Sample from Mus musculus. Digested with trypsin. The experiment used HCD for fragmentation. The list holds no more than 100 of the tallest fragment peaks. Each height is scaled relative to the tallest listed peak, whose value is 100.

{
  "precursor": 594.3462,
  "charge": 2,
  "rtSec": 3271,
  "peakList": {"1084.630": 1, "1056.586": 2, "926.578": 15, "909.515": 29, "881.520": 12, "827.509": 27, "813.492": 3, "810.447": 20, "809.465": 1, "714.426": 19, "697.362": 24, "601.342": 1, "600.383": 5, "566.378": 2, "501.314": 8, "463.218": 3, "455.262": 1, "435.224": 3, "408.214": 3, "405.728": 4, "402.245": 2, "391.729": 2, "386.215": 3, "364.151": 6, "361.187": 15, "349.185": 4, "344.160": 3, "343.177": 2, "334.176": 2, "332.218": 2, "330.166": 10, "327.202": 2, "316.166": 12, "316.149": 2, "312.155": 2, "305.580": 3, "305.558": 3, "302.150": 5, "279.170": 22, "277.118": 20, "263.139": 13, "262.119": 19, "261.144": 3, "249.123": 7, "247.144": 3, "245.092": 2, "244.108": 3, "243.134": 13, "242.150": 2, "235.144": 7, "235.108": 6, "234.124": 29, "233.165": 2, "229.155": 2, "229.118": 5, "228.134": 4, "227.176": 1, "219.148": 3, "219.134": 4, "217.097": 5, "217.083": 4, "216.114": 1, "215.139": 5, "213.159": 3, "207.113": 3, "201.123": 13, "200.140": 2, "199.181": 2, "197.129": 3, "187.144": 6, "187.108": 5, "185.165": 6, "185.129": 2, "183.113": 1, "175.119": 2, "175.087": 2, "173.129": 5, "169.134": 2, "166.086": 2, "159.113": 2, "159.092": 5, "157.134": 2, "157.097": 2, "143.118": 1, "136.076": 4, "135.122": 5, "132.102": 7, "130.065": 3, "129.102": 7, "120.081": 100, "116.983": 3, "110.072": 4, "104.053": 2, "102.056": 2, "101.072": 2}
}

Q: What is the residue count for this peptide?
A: Residues: 10.

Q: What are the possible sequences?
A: {"NFVINVVNRL": "firm"}

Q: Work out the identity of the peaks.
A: imm(F) (120.081) | y1 (132.102) | a2 (234.124) | b2-H2O (244.108) | b2-NH3 (245.092) | b2 (262.119) | internal VIN (327.202) | b3-H2O (343.177) | b3-NH3 (344.160) | b3 (361.187) | y3 (402.245) | y4 (501.314) | y5 (600.383) | y6 (714.426) | y7 (827.509) | y8 (926.578) | b9 (1056.586)

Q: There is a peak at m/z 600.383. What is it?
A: The signal at m/z 600.383 is annotated y5: the last 5 residues (VVNRL), charge 1+.

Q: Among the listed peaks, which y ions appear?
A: y1, y3, y4, y5, y6, y7 and y8.

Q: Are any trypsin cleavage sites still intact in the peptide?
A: 1 in total, after R9.